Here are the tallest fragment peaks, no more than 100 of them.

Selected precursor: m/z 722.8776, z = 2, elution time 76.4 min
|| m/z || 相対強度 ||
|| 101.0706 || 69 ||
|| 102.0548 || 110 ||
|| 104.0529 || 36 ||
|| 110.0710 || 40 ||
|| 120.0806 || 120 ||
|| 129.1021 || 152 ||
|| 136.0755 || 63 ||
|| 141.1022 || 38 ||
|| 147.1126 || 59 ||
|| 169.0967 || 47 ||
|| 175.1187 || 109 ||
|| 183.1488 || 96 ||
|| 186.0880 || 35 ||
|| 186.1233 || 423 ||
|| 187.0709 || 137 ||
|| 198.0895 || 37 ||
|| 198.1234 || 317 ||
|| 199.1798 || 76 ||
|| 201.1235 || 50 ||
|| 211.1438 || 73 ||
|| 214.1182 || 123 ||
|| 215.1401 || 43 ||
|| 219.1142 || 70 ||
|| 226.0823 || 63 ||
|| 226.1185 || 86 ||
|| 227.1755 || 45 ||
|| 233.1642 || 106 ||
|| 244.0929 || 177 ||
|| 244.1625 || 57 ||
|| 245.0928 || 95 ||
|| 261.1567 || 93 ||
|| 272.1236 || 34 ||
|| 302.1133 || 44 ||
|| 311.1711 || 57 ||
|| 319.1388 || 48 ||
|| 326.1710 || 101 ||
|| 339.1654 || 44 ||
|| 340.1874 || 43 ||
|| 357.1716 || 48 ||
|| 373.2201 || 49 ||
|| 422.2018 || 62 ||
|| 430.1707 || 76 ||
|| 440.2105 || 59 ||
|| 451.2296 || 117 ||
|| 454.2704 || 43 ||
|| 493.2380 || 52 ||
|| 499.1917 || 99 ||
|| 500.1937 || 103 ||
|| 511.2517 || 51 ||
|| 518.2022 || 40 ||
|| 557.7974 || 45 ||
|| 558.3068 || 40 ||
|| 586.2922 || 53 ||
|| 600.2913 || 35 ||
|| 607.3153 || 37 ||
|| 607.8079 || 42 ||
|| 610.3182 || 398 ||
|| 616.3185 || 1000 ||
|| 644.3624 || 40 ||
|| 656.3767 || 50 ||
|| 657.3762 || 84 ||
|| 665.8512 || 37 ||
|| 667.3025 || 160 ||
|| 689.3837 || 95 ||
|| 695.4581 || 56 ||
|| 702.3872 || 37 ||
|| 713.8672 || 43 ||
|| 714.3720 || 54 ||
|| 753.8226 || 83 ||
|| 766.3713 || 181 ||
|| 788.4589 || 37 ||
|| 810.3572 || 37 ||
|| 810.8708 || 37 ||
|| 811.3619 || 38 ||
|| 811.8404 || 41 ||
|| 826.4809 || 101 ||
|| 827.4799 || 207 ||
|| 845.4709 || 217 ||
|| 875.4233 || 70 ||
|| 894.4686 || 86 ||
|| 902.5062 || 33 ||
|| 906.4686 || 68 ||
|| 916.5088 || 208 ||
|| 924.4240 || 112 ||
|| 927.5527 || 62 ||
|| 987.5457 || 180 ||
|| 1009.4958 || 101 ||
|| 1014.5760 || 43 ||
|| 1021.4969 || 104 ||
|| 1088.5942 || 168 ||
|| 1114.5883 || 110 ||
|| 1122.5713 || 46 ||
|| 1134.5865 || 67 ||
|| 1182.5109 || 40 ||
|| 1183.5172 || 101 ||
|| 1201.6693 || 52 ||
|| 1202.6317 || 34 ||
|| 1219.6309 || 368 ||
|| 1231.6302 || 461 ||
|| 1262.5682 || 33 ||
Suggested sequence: ENLTAAGVSDLLNK (fairly confident, 90%)
PTMs: none; Molecular formula: C61H105N17O23; Calculated monoisotopic mass: 1443.7569 Da; Explained intensity: 19%; From protein: Acetate kinase (ackA, A0A4Q5H830); Residues: 257-270; Measured neutral mass: 1443.741 Da; Stretches of unproven order: E1-N2, S9-L12
Assignments: a1 (102.0548); y1-18 (129.1021); y1 (147.1126); b2-18 (226.0823); b2 (244.0929); y2 (261.1567); b3-18 (339.1654); b3 (357.1716); b4-18 (440.2105); b5-18 (511.2517); b6 (600.2913); y6 (689.3837); parent-17(2+) (714.3720); y7 (788.4589); y8 (845.4709); y9 (916.5088); y10 (987.5457); y11 (1088.5942); y12 (1201.6693)

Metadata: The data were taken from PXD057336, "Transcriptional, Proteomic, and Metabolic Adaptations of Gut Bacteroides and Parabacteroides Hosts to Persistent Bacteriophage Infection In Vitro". The sample was digested using trypsin. Instrument: Orbitrap Exploris 480, HCD.